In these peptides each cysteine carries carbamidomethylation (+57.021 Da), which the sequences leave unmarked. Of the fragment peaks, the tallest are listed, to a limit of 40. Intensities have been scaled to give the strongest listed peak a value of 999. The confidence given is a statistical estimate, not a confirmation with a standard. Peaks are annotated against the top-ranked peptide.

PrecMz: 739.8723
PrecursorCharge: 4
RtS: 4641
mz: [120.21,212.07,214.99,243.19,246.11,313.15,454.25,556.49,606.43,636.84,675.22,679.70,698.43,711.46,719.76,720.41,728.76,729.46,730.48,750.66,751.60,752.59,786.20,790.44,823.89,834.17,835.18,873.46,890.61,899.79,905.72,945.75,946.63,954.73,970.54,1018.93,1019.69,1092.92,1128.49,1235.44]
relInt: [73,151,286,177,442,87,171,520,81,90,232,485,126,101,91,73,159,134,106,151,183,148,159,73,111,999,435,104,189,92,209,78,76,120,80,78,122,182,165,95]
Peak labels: 120.21 -> imm(F); 243.19 -> b2; 246.11 -> y2; 454.25 -> b4; 556.49 -> y14^3; 606.43 -> y10^2; 636.84 -> y16^3; 679.70 -> y17^3; 719.76 -> y12^2; 728.76 -> y18^3; 834.17 -> y14^2; 873.46 -> b15^2 or y22^3; 890.61 -> y15^2; 905.72 -> y23^3; 945.75 -> y16-H2O^2; 954.73 -> y16^2; 1018.93 -> y17^2; 1092.92 -> y18^2; 1128.49 -> y19^2
Likeliest peptide: LEPNTFAFEQLPMVKPTGFREYDAR (90%)
Chemical formula: C135H202N34O39S
Monoisotopic mass: 2955.4589 Da
Precursor mass error: +0.4 ppm
Matched intensity: 59%
Bonds covered: 11 of 24

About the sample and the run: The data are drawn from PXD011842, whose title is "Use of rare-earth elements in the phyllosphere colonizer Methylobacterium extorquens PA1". The sample comes from Methylorubrum extorquens PA1. Sample conditions: strain: PA1; material: bacterial cells. Proteolytic enzyme: trypsin. Data were collected with HCD fragmentation on Orbitrap Fusion. Fragment tolerance: 0.5 m/z.